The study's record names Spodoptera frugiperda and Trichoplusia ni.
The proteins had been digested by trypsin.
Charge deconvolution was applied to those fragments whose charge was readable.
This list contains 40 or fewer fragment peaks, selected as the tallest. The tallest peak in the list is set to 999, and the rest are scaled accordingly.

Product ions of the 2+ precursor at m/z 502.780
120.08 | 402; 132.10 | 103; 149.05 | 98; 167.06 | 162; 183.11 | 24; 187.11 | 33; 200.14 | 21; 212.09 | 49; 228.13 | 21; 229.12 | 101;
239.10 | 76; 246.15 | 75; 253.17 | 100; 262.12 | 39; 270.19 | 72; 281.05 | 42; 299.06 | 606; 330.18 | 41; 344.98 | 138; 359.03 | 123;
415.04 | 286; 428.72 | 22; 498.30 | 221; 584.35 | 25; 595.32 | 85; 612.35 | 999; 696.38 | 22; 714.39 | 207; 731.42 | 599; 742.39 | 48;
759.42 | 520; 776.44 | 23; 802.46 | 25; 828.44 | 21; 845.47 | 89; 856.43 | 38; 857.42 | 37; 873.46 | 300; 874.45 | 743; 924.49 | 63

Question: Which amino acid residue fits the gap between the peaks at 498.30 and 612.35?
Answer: The spacing of 114.05 matches asparagine (N), whose residue mass is 114.04.

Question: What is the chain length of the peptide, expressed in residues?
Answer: It has 8 residues.

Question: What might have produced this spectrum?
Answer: LRLDNFNL
Match confidence: 99%

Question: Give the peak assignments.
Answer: 132.10 (y1), 246.15 (y2), 270.19 (b2), 498.30 (b4), 612.35 (b5), 759.42 (b6), 873.46 (b7), 228.13 (y2-H2O), 229.12 (y2-NH3), 874.45 (y7-NH3), 253.17 (b2-NH3), 595.32 (b5-NH3), 742.39 (b6-NH3), 856.43 (b7-NH3), 428.72 (b7-NH3++), 584.35 (a5), 731.42 (a6), 845.47 (a7), 262.12 (int. NF), 120.08 (immonium F)

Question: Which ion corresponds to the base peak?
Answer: Peak at m/z 612.35, assigned b5: the first 5 residues (LRLDN), charge 1+.

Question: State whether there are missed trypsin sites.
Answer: missed=1; after R2.